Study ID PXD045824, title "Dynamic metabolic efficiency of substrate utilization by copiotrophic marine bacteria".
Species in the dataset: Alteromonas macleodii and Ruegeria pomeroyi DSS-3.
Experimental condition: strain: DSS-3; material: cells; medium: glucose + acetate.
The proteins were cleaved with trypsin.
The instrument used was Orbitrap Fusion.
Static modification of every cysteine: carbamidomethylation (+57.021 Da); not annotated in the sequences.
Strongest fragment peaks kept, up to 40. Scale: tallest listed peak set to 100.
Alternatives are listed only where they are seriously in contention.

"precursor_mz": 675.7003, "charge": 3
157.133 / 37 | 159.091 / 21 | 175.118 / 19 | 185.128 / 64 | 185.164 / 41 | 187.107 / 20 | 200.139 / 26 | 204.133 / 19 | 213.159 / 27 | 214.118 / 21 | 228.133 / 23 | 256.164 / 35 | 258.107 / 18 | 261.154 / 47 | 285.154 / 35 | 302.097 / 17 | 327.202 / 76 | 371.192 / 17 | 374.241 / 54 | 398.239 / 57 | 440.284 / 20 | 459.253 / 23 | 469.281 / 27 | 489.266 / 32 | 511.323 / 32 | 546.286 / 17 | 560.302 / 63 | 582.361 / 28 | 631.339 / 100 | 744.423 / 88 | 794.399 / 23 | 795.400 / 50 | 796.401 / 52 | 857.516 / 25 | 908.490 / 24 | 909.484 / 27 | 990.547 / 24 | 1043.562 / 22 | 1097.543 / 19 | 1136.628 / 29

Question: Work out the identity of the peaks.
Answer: 204.133 [y2 +GK] | 261.154 [y3 +G] | 374.241 [y4 +L] | 489.266 [y5 +D] | 560.302 [y6 +A] | 631.339 [y7 +A] | 744.423 [y8 +L] | 1043.562 [y11 +DAL] | 185.128 [b2 +IA] | 256.164 [b3 +A] | 327.202 [b4 +A] | 398.239 [b5 +A] | 511.323 [b6 +L] | 582.361 [b7 +A] | 1097.543 [b12] | 187.107 [y2-NH3] | 157.133 [a2] | 214.118 [int AAA] | 228.133 [int LGG] | 258.107 [int AAD] | 285.154 [int AAAA] | 302.097 [int ADD] | 371.192 [int LAAD]

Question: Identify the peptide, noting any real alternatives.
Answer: IAAAALAADDVDALLAADLGGK
Confidence: 99%
Lower-ranked matches: n/a